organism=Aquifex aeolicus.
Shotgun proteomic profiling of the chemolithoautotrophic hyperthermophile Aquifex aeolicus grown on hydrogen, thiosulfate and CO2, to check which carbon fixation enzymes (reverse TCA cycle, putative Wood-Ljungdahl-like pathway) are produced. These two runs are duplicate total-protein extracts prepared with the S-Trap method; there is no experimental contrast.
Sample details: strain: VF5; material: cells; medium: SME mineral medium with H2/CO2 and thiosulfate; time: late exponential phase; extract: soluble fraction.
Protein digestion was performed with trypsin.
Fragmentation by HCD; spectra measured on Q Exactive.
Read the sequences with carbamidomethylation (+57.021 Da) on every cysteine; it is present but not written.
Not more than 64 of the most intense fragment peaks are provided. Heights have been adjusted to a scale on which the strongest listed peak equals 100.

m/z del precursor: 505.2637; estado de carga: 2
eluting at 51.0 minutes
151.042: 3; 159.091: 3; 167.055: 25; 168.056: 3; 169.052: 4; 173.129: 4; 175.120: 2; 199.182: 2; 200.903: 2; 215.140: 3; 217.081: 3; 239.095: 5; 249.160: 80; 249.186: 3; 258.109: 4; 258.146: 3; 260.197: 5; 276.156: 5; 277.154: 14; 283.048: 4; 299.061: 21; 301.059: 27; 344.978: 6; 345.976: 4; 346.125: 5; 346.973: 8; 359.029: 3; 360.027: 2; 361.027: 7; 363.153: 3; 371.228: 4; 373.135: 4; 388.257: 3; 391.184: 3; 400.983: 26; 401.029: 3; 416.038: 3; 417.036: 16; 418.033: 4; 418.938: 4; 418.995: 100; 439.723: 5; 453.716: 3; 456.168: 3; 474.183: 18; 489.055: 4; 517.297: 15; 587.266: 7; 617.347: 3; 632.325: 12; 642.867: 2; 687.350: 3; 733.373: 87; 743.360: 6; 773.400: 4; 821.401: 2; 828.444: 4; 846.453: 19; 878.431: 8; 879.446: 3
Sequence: YLTDEQIK
Match confidence: 99%
Mods: none; Theoretical neutral mass: 1008.5128 Da; Precursor mass error: +0.1 ppm; Matched intensity: 42%
Interpreted peaks: a2 249.16; y2 260.20; b2 277.15; int. TDE 346.13; y3-NH3 371.23; int. DEQ 373.14; y3 388.26; int. TDEQ 474.18; y4 517.30; y5 632.33; y6 733.37; y7-H2O 828.44; y7 846.45